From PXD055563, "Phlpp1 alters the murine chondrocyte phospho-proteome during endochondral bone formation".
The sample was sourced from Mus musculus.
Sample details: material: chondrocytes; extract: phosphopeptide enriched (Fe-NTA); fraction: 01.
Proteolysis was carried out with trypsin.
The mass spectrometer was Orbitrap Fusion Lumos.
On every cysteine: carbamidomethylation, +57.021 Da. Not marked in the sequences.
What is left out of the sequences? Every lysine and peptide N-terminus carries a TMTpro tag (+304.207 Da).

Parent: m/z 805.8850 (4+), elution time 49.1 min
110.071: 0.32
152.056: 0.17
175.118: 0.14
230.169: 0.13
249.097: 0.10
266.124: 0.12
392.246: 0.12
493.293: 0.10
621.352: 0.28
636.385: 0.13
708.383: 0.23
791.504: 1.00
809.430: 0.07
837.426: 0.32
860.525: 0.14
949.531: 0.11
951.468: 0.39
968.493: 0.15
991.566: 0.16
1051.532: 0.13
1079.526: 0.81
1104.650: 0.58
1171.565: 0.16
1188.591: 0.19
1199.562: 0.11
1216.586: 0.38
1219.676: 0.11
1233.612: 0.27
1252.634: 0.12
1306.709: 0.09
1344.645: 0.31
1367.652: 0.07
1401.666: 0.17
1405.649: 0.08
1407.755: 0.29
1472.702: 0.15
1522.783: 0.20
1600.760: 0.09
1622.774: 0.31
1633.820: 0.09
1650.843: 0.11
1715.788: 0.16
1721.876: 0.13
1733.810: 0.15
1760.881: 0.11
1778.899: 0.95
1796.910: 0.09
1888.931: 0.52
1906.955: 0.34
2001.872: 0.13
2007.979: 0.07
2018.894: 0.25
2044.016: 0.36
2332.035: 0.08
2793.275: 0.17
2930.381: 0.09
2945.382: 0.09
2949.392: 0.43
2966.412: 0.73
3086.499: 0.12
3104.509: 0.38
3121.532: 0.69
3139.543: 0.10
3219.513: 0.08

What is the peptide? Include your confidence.
* STQSENQHQGAQDTSDLMS[Phospho]PSKR	0.99

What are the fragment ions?
110.07 -> Imm-H, 175.12 -> y1, 266.12 -> internal QH, 392.25 -> b1, 493.29 -> b2, 621.35 -> b3, 708.38 -> b4, 791.50 -> y4, 809.43 -> a5, 837.43 -> b5, 860.53 -> y5-98, 951.47 -> b6, 991.57 -> y6-98, 1051.53 -> a7, 1079.53 -> b7, 1104.65 -> y7-98, 1188.59 -> a8, 1199.56 -> b8-17, 1216.59 -> b8, 1219.68 -> y8-98, 1306.71 -> y9-98, 1344.65 -> b9, 1401.67 -> b10, 1407.76 -> y10-98, 1472.70 -> b11, 1522.78 -> y11-98, 1600.76 -> b12, 1650.84 -> y12-98, 1715.79 -> b13, 1721.88 -> y13-98, 1778.90 -> y14-98, 1906.96 -> y15-98, 2001.87 -> b16-17, 2018.89 -> b16, 2044.02 -> y16-98, 2332.04 -> b19-98

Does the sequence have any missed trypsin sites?
The enzyme failed to cut after K22, giving a count of 1.